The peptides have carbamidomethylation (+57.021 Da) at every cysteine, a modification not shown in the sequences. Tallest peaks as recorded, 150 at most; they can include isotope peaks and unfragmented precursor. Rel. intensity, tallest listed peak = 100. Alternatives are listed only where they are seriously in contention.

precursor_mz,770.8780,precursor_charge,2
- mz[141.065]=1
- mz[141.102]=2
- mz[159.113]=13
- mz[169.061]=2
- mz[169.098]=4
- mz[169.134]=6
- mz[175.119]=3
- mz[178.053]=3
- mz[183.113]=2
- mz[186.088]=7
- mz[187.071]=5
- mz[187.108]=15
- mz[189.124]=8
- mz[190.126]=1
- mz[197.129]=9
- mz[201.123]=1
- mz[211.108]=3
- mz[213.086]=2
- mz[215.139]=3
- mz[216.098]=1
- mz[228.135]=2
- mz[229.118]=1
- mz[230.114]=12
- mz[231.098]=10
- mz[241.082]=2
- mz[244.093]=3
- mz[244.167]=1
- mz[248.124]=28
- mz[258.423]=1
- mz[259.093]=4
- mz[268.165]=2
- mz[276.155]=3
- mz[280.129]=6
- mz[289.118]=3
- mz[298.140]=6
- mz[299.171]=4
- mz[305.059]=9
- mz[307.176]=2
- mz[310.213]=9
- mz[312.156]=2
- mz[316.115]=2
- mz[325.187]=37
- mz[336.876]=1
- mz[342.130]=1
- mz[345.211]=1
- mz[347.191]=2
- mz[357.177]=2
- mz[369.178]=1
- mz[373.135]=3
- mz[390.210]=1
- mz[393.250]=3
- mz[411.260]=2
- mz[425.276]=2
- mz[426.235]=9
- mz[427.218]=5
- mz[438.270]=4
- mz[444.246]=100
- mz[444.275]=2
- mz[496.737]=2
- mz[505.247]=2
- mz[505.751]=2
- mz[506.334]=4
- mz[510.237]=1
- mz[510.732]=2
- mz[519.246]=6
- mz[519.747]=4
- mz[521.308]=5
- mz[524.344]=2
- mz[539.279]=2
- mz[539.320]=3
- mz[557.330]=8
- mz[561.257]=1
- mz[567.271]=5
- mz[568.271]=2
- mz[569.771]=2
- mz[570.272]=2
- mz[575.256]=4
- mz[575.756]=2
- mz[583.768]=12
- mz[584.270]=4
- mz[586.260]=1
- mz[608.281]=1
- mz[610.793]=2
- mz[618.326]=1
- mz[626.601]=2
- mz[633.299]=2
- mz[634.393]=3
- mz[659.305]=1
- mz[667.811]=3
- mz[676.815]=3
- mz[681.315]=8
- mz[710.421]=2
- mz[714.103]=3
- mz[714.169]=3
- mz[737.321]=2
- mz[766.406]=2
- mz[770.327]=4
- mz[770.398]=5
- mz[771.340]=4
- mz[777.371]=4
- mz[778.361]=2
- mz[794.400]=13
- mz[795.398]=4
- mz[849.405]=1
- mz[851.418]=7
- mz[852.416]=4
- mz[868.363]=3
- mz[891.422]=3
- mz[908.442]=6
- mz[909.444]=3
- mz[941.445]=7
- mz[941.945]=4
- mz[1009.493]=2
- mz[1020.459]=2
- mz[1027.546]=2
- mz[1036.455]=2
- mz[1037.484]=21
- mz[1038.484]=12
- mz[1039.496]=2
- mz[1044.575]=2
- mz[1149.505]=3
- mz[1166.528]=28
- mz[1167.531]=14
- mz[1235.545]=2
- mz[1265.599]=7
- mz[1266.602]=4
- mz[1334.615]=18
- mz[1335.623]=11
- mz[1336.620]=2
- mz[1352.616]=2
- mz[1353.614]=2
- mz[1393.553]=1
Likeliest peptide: ANLMHNLGGEEVSVA
Confidence in the match: 0.99
Not ruled out: none close
Modified residues: none
Formula: C64H105N19O23S
Theoretical neutral mass: 1539.7351 Da
Precursor mass error: +4.1 ppm
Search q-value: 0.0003
Measured neutral mass: 1539.741 Da
Peptide ends: one end was not made by the enzyme
Labelled peaks: 1166.528: b11, 1037.484: b10, 1334.615: b13-H2O, 1167.531: b11+i, 794.400: b7, 583.768: b11²⁺, 1038.484: b10+i, 1335.623: b13-H2O+i, 189.124: y2, 681.315: b6, 851.418: b8, 186.088: b2, 1265.599: b12, 519.246: b10²⁺, 908.442: b9, 567.271: b5, 299.171: b3, 777.371: b7-NH3, 795.398: b7+i, 1266.602: b12+i, 584.270: b11²⁺+i, 519.747: b10²⁺+i, 575.256: b11-NH3²⁺, 852.416: b8+i, 909.444: b9+i, 373.135: int(GGEE), 244.093: int(GGE), 276.155: y3, 676.815: b13²⁺, 891.422: b9-NH3, 1149.505: b11-NH3, 667.811: b13-H2O²⁺, 766.406: a7, 1020.459: b10-NH3, 316.115: int(GEE), 539.279: a5, 1352.616: b13, 510.732: b10-NH3²⁺, 575.756: b11-NH3²⁺+i, 228.135: int(LGG), 357.177: int(LGGE), 568.271: b5+i, 1009.493: a10, 1353.614: b13+i, 169.061: b2-NH3, 1336.620: b13-H2O+2i, 510.237: b10-H2O²⁺, 190.126: y2+i

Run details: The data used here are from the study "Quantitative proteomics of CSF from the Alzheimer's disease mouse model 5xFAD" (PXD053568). Sample from Mus musculus. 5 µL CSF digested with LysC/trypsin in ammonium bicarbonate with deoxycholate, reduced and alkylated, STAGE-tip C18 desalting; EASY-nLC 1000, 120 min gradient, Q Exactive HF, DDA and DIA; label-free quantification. Protease used: trypsin. MS/MS on Q Exactive HF, fragmentation by HCD.